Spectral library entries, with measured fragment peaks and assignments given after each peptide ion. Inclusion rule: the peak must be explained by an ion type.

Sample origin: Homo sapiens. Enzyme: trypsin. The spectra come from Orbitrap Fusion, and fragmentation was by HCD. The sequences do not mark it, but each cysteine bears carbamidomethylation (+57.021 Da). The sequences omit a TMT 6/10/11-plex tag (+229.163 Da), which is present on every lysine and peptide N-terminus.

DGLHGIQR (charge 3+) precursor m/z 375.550
m/z 158.092 (20) [y1-NH3],
m/z 175.118 (81) [y1],
m/z 230.170 (100) [whole tag],
m/z 286.150 (18) [y2-NH3],
m/z 303.176 (12) [y2],
m/z 305.674 (20) [y5++],
m/z 317.199 (6) [a1],
m/z 326.682 (10) [b4++],
m/z 345.197 (22) [b1],
m/z 355.195 (13) [b5++],
m/z 402.215 (69) [b2],
m/z 416.260 (9) [y3],
m/z 473.281 (87) [y4],
m/z 487.307 (71) [a3],
m/z 515.300 (60) [b3],
m/z 610.342 (10) [y5]
Match probability: 0.99

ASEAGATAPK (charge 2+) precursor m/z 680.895
m/z 230.170 (65) [whole tag],
m/z 273.212 (16) [a1],
m/z 301.207 (21) [b1],
m/z 360.246 (7) [a2],
m/z 376.275 (12) [y1],
m/z 388.238 (15) [b2],
m/z 473.327 (100) [y2],
m/z 489.287 (10) [a3],
m/z 517.282 (32) [b3],
m/z 544.364 (18) [y3],
m/z 560.323 (3) [a4],
m/z 588.318 (13) [b4],
m/z 645.339 (16) [b5],
m/z 671.888 (6) [p-H2O++],
m/z 773.469 (16) [y6],
m/z 789.430 (4) [a7],
m/z 799.415 (8) [b7-H2O],
m/z 817.425 (34) [b7],
m/z 860.469 (7) [a8],
m/z 870.445 (15) [b8-H2O],
m/z 888.463 (32) [b8],
m/z 973.553 (4) [y8]
Match probability: 0.99

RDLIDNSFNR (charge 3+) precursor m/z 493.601
m/z 120.080 (100) [imm(F)],
m/z 158.092 (14) [y1-NH3],
m/z 175.118 (56) [y1],
m/z 193.640 (7) [b1++],
m/z 230.169 (54) [whole tag],
m/z 251.152 (78) [b2++],
m/z 272.136 (18) [y2-NH3],
m/z 289.160 (12) [y2],
m/z 307.697 (14) [b3++],
m/z 364.236 (10) [b4++],
m/z 421.749 (78) [b5++],
m/z 436.228 (13) [y3],
m/z 478.771 (36) [b6++],
m/z 484.270 (64) [b2-NH3],
m/z 487.927 (11) [p-NH3+++],
m/z 513.282 (9) [b7-H2O++],
m/z 522.288 (20) [b7++],
m/z 523.262 (22) [y4],
m/z 597.353 (45) [b3-NH3],
m/z 614.386 (7) [b3],
m/z 620.277 (10) [y5-NH3],
m/z 637.305 (49) [y5],
m/z 643.830 (16) [b9-H2O++],
m/z 652.837 (13) [b9++],
m/z 710.440 (9) [b4-NH3],
m/z 735.307 (16) [y6-NH3],
m/z 752.331 (42) [y6],
m/z 825.468 (8) [b5-NH3],
m/z 978.499 (8) [y8]
Match probability: 0.99

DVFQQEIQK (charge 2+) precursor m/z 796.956
m/z 230.169 (46) [whole tag],
m/z 345.196 (100) [b1],
m/z 376.274 (10) [y1],
m/z 416.270 (4) [a2],
m/z 444.263 (7) [b2],
m/z 504.335 (5) [y2],
m/z 591.336 (7) [b3],
m/z 616.346 (8) [y8-NH3++],
m/z 719.387 (7) [b4],
m/z 729.433 (5) [y4-NH3],
m/z 746.451 (3) [y4],
m/z 788.449 (5) [p-NH3++],
m/z 874.516 (5) [y5],
m/z 976.502 (15) [b6],
m/z 1089.584 (5) [b7]
Match probability: 0.99

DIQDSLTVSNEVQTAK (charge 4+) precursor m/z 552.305
m/z 230.170 (53) [whole tag],
m/z 331.125 (45) [int QDS],
m/z 345.197 (32) [b1],
m/z 376.275 (98) [y1],
m/z 430.287 (15) [a2],
m/z 447.311 (88) [y2],
m/z 458.283 (77) [b2],
m/z 548.359 (100) [y3],
m/z 586.338 (40) [b3],
m/z 658.402 (36) [y4-H2O],
m/z 659.392 (42) [y4-NH3],
m/z 676.419 (69) [y4],
m/z 701.365 (99) [b4],
m/z 770.388 (48) [b5-H2O],
m/z 775.482 (16) [y5],
m/z 788.396 (88) [b5],
m/z 901.477 (22) [b6],
m/z 984.515 (28) [b7-H2O]
Match probability: 0.99